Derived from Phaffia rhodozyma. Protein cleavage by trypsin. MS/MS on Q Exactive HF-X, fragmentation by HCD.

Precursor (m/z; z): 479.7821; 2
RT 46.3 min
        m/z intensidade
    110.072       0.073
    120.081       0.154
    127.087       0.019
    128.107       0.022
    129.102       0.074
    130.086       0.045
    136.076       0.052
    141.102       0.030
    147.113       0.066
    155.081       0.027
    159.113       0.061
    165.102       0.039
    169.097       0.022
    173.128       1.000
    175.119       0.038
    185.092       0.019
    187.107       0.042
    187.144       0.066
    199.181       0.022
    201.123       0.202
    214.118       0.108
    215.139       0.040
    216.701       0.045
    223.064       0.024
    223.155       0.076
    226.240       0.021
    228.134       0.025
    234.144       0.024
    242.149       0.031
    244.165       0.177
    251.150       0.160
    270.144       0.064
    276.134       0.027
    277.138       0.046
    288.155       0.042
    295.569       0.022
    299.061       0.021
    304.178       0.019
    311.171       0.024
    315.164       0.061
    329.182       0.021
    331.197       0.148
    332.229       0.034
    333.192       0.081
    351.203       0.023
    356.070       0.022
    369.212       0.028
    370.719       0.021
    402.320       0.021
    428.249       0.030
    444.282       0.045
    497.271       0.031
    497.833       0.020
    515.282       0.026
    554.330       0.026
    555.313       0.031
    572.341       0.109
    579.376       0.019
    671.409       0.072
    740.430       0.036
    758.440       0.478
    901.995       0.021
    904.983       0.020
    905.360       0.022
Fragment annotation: y1-H2O (129.102), y1-NH3 (130.086), y1 (147.113), SV-CO internal (159.113), SV-H2O internal (169.097), a2 (173.128), SP internal (185.092), SV internal (187.107), b2 (201.123), VQ internal (228.134), QL internal (242.149), y2 (244.165), b3-H2O (270.144), b3 (288.155), QLS-H2O internal (311.171), SVQ internal (315.164), QLS internal (329.182), y3 (331.197), b4-H2O (369.212), y7-H2O++ (370.719), LSVQ internal (428.249), y4 (444.282), b5-H2O (497.271), b5 (515.282), y5-H2O (554.330), y5-NH3 (555.313), y5 (572.341), y6 (671.409), y7-H2O (740.430), y7 (758.440)
Best hit: SLSVQLSPK
Conf.: 0.99
Molecular formula: C42H75N11O14; Error: +0.2 ppm; Explained intensity: 68%; Protein match: DNA polymerase epsilon subunit B (A0A0F7SP66); Residues: 809-817; Measured neutral mass: 957.550 Da